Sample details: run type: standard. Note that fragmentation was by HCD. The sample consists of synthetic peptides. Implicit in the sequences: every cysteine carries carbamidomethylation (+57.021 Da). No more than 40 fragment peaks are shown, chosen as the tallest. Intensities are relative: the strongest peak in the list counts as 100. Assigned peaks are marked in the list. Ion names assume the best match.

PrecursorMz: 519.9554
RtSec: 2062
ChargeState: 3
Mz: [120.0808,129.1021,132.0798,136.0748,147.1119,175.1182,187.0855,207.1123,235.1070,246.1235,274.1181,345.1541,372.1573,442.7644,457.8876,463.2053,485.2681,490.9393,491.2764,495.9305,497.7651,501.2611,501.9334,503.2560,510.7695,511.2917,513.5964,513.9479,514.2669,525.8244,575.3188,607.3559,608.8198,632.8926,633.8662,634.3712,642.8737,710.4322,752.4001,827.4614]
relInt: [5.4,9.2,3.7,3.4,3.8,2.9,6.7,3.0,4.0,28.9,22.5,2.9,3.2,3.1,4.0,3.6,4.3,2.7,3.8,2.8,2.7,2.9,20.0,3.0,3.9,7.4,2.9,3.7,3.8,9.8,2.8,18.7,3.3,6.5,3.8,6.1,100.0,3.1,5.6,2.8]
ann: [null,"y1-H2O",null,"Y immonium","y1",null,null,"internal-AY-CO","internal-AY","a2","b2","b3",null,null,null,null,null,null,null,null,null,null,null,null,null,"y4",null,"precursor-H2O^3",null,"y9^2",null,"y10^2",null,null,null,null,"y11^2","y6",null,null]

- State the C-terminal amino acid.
  That is lysine (K).

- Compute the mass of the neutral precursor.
  The value is 1556.844 Da, the product of (m/z − 1.00728) and 3.

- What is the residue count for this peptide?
  13 residues long.

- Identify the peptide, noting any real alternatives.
  SWAYLQVAKHLNK [almost certain]

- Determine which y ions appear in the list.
  y1, y4, y6, y9, y10 and y11.

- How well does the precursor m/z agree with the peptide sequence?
  Calculation gives m/z 519.9561, hence an error of -1.3 ppm.